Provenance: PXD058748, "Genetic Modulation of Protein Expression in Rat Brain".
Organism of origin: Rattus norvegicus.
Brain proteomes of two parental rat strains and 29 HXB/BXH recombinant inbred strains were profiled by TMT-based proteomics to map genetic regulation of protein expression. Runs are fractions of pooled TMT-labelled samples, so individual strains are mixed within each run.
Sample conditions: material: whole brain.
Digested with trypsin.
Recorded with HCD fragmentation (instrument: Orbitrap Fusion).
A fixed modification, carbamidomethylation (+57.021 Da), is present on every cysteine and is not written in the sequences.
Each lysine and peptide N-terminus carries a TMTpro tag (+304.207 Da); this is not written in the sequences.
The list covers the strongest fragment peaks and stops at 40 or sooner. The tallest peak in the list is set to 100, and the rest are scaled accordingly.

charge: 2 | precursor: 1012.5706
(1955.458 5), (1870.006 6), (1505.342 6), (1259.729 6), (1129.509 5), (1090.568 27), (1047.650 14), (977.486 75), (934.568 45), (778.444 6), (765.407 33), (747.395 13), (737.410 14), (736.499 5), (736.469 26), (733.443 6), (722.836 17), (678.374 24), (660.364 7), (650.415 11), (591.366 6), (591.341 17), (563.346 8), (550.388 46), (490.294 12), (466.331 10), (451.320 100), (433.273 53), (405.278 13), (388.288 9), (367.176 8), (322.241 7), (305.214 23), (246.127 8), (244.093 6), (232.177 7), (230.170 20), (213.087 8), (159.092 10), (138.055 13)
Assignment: QGTSSPDLPTWVK, probability 99%
Chemical formula: C79[13C]14H148N18[15N]4O27; Explained intensity: 78%; Bonds covered: 10 of 12; Neutral mass: 2023.127 Da
Peak identities:
451.32: y1
550.39: y2
736.47: y3
934.57: y5
1047.65: y6
1259.73: y8
433.27: b1
490.29: b2
591.34: b3
678.37: b4
765.41: b5
977.49: b7
1090.57: b8
660.36: b4-H2O
747.40: b5-H2O
405.28: a1
563.35: a3
737.41: a5
213.09: internal PD
159.09: immonium W
305.21: whole tag